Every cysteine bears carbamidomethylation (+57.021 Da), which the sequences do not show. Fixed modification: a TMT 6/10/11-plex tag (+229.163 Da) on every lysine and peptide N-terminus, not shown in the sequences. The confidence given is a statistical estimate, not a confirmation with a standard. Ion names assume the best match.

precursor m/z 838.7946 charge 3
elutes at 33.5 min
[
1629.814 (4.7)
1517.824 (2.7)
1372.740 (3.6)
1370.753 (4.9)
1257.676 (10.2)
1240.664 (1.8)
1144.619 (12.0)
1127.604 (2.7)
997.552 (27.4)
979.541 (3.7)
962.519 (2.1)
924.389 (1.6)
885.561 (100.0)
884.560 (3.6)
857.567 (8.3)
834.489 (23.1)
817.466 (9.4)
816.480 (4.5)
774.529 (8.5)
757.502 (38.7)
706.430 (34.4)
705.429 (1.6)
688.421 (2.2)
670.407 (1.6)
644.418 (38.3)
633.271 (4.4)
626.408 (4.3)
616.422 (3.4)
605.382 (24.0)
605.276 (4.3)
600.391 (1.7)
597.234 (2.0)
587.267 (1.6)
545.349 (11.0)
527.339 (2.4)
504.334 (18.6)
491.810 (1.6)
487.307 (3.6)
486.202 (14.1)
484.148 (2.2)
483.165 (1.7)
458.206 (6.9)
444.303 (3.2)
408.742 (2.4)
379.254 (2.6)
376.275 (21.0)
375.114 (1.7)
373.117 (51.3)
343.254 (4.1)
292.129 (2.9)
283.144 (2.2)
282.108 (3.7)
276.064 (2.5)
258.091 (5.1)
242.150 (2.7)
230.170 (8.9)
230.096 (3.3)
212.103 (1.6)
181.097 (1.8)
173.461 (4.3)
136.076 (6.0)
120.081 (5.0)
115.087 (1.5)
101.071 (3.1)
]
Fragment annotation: 101.07 is Q immonium, 120.08 is F immonium, 136.08 is Y immonium, 230.10 is int. PC-CO, 230.17 is tag ion, 242.15 is int. LQ, 258.09 is int. PC, 276.06 is int. CD, 292.13 is int. YQ, 343.25 is b1, 373.12 is int. PCD, 376.28 is y1, 408.74 is y5-H2O++, 444.30 is b2, 486.20 is int. PCDL, 487.31 is y2-NH3, 504.33 is y2, 527.34 is b3-H2O, 545.35 is b3, 605.38 is y3, 616.42 is a4, 626.41 is b4-H2O, 633.27 is int. PCDLF, 644.42 is b4, 688.42 is y4-H2O, 706.43 is y4, 757.50 is b5, 816.48 is y5-H2O, 817.47 is y5-NH3, 834.49 is y5, 857.57 is a6, 885.56 is b6, 979.54 is y6-H2O, 997.55 is y6, 1144.62 is y7, 1257.68 is b9, 1370.75 is b10, 1372.74 is y9, 1517.82 is b11, 1629.81 is y11
Leading candidate: ITTVLQPCDLFYQTTQK
ID confidence: very strong
Other contenders: none
Modified residues: only the fixed ones; Calculated mass: 2513.3605 Da; Error: +0.6 ppm; Bond coverage: 15 of 16; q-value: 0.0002; Species: Homo sapiens; Neutral mass: 2513.362 Da

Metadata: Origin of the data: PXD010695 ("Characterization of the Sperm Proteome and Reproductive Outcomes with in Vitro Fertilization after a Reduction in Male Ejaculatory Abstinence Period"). Material from Homo sapiens was analysed. The sample: material: sperm from semen; clinical group: normal. Proteins were cut into peptides with trypsin. Fragmentation was carried out by HCD, with Orbitrap Fusion as the instrument.